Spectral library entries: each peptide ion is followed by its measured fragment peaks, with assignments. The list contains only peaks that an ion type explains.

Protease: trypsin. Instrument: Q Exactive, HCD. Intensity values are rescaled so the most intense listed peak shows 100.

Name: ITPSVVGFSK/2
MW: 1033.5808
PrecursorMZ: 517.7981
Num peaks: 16
120.081 42 immonium F
129.103 99 y1-H2O
130.087 72 y1-NH3
147.113 100 y1
187.144 76 a2
215.139 27 b2
234.145 36 y2
266.150 29 internal-PSV-H2O
284.161 34 internal-PSV
381.210 14 y3
410.732 47 y8^2
438.236 64 y4
537.304 58 y5
636.372 44 y6
723.404 84 y7
820.458 67 y8
P(correct): 99%